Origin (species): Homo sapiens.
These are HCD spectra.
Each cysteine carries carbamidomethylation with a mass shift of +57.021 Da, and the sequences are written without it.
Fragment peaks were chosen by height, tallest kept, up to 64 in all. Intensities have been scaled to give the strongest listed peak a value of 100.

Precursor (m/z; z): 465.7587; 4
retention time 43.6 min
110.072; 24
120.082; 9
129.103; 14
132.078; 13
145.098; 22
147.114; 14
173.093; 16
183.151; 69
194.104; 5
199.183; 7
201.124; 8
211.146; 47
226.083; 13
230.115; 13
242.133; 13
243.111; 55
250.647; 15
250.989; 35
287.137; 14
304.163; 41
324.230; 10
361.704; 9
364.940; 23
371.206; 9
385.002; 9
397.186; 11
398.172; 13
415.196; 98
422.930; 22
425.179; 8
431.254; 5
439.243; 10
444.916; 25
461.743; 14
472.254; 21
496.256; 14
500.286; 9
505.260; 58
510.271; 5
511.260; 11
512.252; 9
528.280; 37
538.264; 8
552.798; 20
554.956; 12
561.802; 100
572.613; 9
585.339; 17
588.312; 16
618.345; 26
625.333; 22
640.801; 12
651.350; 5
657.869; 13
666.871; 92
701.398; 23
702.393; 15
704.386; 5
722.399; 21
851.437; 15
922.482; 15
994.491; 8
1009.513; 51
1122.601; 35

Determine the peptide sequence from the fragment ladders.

The precursor ion (m/z 465.7587, charge 4+) has a neutral mass of 1859.006 Da.

For the y series, read from the C-terminus and start from water plus a proton (19.018):
y1 147.114: +128.096 = K
y3 371.206: +224.092 = a gap that fits H + S (order open)
y4 472.254: +101.048 = T
y5 585.339: +113.085 = L/I
y6 722.399: +137.060 = H
y7 851.437: +129.038 = E
y8 922.482: +71.045 = A
y9 1009.513: +87.031 = S
y10 1122.601: +113.088 = L/I
What remains between the final y ion and the whole peptide (MH+)? 737.41 = an open gap

Reading from the N-terminal end, the b series starts at a proton (1.007):
b2 173.093: +172.086 = a gap that fits A + T (order open)
b3 287.137: +114.044 = N
b4 415.196: +128.059 = Q
b5 528.280: +113.084 = L/I
b6 625.333: +97.053 = P

Between the cleavages of b 625.333 and y 1122.601, by the precursor mass: 113.09 = L/I

Result: <172.086>NQLPLLSAEHLT<224.092>K, incomplete where a mass is shown. L is written for L/I.

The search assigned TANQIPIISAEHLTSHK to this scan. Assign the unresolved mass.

The gap of 172.086 is TA, calculated 172.085.
The gap of 224.092 is SH, calculated 224.091.
Its calculated mass is 1858.990 Da, and the precursor gives 1859.006.

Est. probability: 0.99
Matched peaks:
110.072  immonium H
129.103  y1-H2O
145.098  a2
147.114  y1
173.093  b2
183.151  int. IP-CO
201.124  int. IS
211.146  int. IP
243.111  int. NQ
287.137  b3
324.230  int. IPI
361.704  y6^2
371.206  y3
397.186  b4-H2O
398.172  b4-NH3
415.196  b4
425.179  int. SAEH
444.916  y12^3
461.743  y8^2
472.254  y4
496.256  y9-H2O^2
500.286  a5
505.260  y9^2
510.271  b5-H2O
528.280  b5
552.798  y10-H2O^2
561.802  y10^2
585.339  y5
618.345  y11^2
625.333  b6
657.869  y12-H2O^2
666.871  y12^2
704.386  y6-H2O
722.399  y6
851.437  y7
922.482  y8
1009.513  y9
1122.601  y10